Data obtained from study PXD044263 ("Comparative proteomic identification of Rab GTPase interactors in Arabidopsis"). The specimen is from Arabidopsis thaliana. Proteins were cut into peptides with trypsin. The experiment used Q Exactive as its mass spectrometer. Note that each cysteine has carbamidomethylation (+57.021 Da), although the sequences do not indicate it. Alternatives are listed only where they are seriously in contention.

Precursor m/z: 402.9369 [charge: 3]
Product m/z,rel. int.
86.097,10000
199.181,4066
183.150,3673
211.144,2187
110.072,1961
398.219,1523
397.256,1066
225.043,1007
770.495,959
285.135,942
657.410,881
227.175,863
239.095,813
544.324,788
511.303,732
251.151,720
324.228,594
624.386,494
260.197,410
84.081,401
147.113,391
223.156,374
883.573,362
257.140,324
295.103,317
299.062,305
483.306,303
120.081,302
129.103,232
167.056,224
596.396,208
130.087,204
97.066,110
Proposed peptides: {"IIPLIIFHLK": "near certain"}
Modified residues: none | Monoisotopic mass: 1205.7900 Da | Mass error: -0.9 ppm | Bonds covered: 8 of 9
Explained peaks:
- Imm-K-NH3, 84.081
- Imm-L/I, 86.097
- Imm-H, 110.072
- Imm-F, 120.081
- y1-H2O, 129.103
- y1-NH3, 130.087
- y1, 147.113
- IP-CO internal, 183.150
- a2, 199.181
- IP internal, 211.144
- HL-CO internal, 223.156
- b2, 227.175
- HL internal, 251.151
- FH-CO internal, 257.140
- y2, 260.197
- FH internal, 285.135
- b3, 324.228
- y3, 397.256
- IFH internal, 398.219
- IIFH internal, 511.303
- y4, 544.324
- y5, 657.410
- y6, 770.495
- y7, 883.573